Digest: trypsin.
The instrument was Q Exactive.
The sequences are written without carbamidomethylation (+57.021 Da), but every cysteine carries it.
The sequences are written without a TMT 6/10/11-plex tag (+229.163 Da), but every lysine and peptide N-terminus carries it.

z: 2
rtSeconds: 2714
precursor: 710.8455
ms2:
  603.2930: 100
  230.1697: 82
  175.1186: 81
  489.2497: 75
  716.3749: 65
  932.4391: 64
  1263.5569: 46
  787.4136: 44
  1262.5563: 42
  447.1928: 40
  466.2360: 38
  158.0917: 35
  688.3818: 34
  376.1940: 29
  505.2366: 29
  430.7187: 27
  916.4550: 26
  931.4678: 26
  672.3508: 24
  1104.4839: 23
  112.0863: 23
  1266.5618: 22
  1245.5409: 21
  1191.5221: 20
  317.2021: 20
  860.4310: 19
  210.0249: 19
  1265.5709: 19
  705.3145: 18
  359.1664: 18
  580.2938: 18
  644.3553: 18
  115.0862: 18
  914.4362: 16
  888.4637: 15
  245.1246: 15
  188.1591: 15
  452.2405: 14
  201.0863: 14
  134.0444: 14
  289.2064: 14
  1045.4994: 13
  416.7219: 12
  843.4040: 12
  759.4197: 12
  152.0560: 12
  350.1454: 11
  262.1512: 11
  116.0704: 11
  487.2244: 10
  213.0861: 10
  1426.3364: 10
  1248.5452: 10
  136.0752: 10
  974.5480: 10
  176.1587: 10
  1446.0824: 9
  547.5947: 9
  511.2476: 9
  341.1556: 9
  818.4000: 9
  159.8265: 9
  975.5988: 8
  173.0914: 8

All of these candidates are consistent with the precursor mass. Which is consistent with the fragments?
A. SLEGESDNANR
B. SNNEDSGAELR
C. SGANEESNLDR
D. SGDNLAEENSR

D, SGDNLAEENSR. The matched b and y ions number 3 for A, 3 for B, 3 for C and 15 for D.

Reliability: near certain
Fragment annotation:
- y(1), 175.1186
- y(2), 262.1512
- y(3), 376.1940
- y(4), 505.2366
- y(6), 705.3145
- y(7), 818.4000
- y(8), 932.4391
- y(10), 1104.4839
- b(1), 317.2021
- b(3), 489.2497
- b(4), 603.2930
- b(5), 716.3749
- b(6), 787.4136
- b(7), 916.4550
- b(8), 1045.4994
- y(1)-NH3, 158.0917
- y(2)-NH3, 245.1246
- y(3)-NH3, 359.1664
- y(4)-H2O, 487.2244
- y(8)-H2O, 914.4362
- a(1), 289.2064
- a(5), 688.3818
- a(6), 759.4197
- a(7), 888.4637
- AE-CO internal, 173.0914
- AE internal, 201.0863
- immonium R-NH3, 112.0863
- whole tag, 230.1697